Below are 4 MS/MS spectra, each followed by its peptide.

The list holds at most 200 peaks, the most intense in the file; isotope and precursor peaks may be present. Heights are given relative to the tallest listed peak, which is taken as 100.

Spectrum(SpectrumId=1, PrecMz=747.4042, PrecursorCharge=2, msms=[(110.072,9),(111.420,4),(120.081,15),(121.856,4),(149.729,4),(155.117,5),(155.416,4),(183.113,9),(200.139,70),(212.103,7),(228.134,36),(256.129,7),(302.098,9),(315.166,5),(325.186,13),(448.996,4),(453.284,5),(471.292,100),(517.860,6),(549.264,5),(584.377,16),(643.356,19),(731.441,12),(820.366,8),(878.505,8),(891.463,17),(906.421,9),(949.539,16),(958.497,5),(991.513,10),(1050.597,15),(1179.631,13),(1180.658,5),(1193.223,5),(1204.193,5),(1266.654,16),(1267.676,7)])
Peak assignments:
471.292 → y4
584.377 → y5 +L
731.441 → y6 +F
878.505 → y7 +F
949.539 → y8 +A
1050.597 → y9 +T
1179.631 → y10 +E
1266.654 → y11 +S
228.134 → b2 +NL
315.166 → b3 +S
200.139 → a2
212.103 → internal PN
325.186 → internal LPN
120.081 → imm F
Candidates:
#1 NLSETAFFLPNLK (confidence 99%)

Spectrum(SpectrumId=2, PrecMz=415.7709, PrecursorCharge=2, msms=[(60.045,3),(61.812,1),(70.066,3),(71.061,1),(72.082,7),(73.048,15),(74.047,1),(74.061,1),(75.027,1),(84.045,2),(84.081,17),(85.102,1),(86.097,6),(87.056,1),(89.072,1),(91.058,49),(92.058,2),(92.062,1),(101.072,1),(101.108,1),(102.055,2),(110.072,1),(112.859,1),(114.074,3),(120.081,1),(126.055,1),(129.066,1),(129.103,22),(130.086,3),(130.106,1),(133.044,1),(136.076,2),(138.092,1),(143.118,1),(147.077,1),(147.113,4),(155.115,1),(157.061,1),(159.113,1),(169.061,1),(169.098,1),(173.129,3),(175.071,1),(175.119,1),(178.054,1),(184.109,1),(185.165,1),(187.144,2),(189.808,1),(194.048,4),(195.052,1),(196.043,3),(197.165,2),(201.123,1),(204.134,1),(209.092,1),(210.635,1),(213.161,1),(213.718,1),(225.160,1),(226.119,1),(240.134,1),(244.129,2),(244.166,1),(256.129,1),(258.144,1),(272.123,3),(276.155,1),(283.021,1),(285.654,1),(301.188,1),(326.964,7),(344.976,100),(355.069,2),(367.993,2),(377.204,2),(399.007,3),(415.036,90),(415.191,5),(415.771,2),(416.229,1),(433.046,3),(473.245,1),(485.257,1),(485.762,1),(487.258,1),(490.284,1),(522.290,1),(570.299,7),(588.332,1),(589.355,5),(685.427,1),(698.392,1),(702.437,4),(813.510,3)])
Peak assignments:
147.113 → y1 +K
276.155 → y2 +E
377.204 → y3 +T
490.284 → y4 +L
589.355 → y5 +V
702.437 → y6 +I
129.103 → y1-18
130.086 → y1-17
258.144 → y2-18
225.160 → b2-17
101.108 → a1
415.771 → parent^2
72.082 → imm V
74.061 → imm T
84.045 → imm E-18
84.081 → imm K-17
86.097 → imm L/I
102.055 → imm E
130.106 → y1-18 13C
Candidates:
#1 KIVLTEK (confidence 90%)

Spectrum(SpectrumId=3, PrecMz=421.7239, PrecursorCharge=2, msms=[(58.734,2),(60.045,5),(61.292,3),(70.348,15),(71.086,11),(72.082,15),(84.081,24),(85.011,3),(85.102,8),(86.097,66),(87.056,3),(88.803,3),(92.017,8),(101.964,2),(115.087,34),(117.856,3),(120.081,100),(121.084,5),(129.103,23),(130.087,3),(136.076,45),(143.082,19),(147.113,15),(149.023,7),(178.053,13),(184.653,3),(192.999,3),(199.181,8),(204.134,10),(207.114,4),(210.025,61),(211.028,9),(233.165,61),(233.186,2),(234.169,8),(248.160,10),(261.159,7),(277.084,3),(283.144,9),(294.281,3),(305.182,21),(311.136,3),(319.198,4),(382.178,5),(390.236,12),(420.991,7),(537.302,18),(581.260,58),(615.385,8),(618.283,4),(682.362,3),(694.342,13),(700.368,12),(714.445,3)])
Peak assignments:
147.113 → y1 +K
248.160 → y2 +T
319.198 → y3 +A
390.236 → y4 +A
537.302 → y5 +F
700.368 → y6 +Y
143.082 → b2 +AA
129.103 → y1-18
130.087 → y1-17
682.362 → y6-18
115.087 → a2
382.178 → internal AYF
84.081 → imm K-17
120.081 → imm F
136.076 → imm Y
121.084 → imm F 13C
Candidates:
#1 AAYFAATK (confidence 99%)

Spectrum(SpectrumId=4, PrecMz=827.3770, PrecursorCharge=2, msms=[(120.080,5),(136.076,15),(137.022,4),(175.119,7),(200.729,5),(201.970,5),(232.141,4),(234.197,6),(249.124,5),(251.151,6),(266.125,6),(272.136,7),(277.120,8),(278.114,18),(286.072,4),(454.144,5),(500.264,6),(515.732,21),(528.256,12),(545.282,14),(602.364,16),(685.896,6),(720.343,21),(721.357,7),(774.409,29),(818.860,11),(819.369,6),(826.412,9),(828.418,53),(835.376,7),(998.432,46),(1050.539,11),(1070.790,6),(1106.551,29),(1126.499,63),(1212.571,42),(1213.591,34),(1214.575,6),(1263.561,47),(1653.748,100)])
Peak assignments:
175.119 → y1 +R
232.141 → y2 +G
720.343 → y6
835.376 → y7 +D
998.432 → y8 +Y
1126.499 → y9 +Q
1263.561 → y10 +H
278.114 → b2 +YN
528.256 → b4 +LH
500.264 → a4
818.860 → parent-17^2
1653.748 → parent
136.076 → imm Y
Candidates:
#1 YNLHQYDC(+57.02)QVTGR (confidence 99%)

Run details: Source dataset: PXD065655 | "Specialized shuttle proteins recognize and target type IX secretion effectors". The sample comes from Flavobacterium johnsoniae. Peptides were generated by digestion with trypsin. Data acquired on Q Exactive Plus. Fragment m/z values are singly charged equivalents where a charge could be assigned, and as recorded otherwise.